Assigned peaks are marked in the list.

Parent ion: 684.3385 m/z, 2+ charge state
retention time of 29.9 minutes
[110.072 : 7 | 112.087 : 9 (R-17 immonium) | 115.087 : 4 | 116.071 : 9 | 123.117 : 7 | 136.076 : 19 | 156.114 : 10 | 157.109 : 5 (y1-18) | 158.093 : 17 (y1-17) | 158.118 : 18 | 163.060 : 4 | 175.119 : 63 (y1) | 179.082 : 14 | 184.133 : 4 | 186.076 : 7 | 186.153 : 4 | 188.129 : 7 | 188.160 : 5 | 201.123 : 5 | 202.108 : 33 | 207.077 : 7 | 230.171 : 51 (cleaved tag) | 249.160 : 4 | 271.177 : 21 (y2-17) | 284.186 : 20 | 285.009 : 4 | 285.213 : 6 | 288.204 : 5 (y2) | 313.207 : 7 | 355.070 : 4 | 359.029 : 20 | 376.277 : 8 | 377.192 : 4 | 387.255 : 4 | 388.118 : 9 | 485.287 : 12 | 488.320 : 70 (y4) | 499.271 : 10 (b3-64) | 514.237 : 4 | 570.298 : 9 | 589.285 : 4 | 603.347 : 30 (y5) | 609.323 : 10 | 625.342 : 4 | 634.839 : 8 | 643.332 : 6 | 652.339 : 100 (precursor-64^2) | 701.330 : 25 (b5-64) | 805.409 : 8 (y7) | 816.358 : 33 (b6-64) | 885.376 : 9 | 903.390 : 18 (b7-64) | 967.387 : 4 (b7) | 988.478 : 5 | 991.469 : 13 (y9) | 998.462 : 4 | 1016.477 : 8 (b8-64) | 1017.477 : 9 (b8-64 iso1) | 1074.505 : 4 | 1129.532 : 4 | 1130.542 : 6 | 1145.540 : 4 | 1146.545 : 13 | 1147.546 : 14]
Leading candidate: [+229.1629]-M[+15.9949]GESDDSILR (prob. 99%)
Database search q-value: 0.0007 | Precursor neutral mass: 1366.662 Da | Order not shown by the fragments: G2-E3, S4-D5

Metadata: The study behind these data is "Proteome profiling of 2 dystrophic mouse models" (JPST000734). The specimen is from Mus musculus. Conditions of this sample: strain: C57BL/6 background; material: tibialis anterior muscle; health: mixed: healthy and Duchenne muscular dystrophy models; multiplexed genotypes: wild type, mdx, mdx52 (3 mice each); fraction: IEF fraction 17. Digestion enzyme: trypsin. Spectra were acquired by HCD fragmentation; the instrument was Q Exactive.